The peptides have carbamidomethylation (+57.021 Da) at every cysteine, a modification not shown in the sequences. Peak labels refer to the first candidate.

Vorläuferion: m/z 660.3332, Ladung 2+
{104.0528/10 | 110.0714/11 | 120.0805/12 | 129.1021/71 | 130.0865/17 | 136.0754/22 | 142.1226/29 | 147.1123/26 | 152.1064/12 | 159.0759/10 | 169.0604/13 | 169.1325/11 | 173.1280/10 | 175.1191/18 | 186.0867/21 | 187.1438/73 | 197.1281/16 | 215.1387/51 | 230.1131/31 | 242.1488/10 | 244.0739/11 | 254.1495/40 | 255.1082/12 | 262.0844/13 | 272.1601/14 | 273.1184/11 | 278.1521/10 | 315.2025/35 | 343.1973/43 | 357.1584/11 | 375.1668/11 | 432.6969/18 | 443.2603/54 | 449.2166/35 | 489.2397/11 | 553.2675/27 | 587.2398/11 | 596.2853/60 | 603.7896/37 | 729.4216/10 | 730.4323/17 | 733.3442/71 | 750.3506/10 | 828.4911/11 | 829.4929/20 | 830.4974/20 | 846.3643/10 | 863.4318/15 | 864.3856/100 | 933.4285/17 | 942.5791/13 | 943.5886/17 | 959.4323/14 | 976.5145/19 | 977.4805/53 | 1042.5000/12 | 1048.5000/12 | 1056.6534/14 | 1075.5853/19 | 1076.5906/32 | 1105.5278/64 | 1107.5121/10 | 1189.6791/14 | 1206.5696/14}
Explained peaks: 104.0528 imm(M) | 110.0714 imm(H) | 120.0805 imm(F) | 129.1021 y1-H2O | 130.0865 y1-NH3 | 147.1123 y1 | 159.0759 TG internal | 187.1438 a2 | 197.1281 b2-H2O | 215.1387 b2 | 230.1131 TGA internal | 242.1488 GAI internal | 254.1495 b3-H2O | 272.1601 b3 | 278.1521 y2 | 315.2025 a4 | 343.1973 b4 | 375.1668 y3-NH3 | 432.6969 y7(2+) | 449.2166 y4 | 489.2397 y8(2+) | 553.2675 y10(2+) | 596.2853 y5 | 603.7896 y11(2+) | 733.3442 y6 | 864.3856 y7 | 1048.5000 y9 | 1105.5278 y10 | 1206.5696 y11
Plausible peptides:
1. LTGAIMHFGNMK (confidence 99%)
Monoisotopic mass: 1318.6526 Da
Precursor error: -0.6 ppm
Backbone bonds with an ion: 10 of 11
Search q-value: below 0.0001
Protein's organism: Mus musculus
Measured neutral mass: 1318.652 Da
Residues whose order the peaks leave open: G9-N10

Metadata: The sample originates from Mus musculus. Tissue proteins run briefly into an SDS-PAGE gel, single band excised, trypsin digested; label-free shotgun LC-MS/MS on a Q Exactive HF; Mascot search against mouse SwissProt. The protein sample was treated with trypsin for digestion. The instrument was Q Exactive HF, and the fragmentation method was HCD.